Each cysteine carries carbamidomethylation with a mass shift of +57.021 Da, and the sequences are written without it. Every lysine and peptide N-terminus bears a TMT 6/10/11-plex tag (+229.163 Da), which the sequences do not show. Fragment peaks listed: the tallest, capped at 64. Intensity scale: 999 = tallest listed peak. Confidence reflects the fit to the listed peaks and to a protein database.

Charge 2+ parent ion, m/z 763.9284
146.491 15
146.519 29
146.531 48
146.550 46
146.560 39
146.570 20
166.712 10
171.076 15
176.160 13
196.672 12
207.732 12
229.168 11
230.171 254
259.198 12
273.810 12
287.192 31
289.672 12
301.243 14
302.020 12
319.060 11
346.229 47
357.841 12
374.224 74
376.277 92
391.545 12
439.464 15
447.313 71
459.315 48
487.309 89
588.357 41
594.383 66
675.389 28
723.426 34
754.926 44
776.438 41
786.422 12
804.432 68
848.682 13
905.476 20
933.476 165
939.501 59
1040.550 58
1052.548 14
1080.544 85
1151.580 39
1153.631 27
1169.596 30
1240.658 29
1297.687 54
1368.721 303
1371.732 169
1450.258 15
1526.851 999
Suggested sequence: GSLTSEEFAK
Confidence: confident
Modifications: only the fixed ones; Theoretical neutral mass: 1525.8394 Da; Matched intensity: 73%; Cleavages seen: 9 of 9; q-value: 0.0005; From protein: Vacuolar protein-sorting-associated protein 36 (Vps36, Q91XD6); Residues: 335-344; Observed mass: 1525.842 Da; Order not fixed by the main ion series: none
Annotated peaks: 1526.851 [precursor]; 230.171 [intact tag]; 933.476 [b7]; 376.277 [y1]; 487.309 [b3]; 1080.544 [b8]; 374.224 [b2]; 447.313 [y2]; 804.432 [b6]; 594.383 [y3]; 939.501 [y6]; 1040.550 [y7]; 459.315 [a3]; 346.229 [a2]; 754.926 [precursor-H2O^2+]; 588.357 [b4]; 776.438 [a6]; 1151.580 [b9]; 723.426 [y4]; 287.192 [b1]; 1240.658 [y9]; 675.389 [b5]; 1153.631 [y8]; 905.476 [a7]; 1052.548 [a8]; 786.422 [b6-H2O]; 259.198 [a1]

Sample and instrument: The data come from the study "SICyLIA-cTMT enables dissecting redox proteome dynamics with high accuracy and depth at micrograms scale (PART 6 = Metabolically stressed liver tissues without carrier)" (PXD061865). Species sampled: Mus musculus. Sample conditions: strain: C57BL/6J background; material: liver; tmt channels: wild type and ob/ob mouse livers. The digest was prepared with trypsin. The mass spectrometer used for acquisition was Orbitrap Fusion Lumos. Peaks come from MaxQuant's processed lists, in which most multiply charged fragments are given as 1+.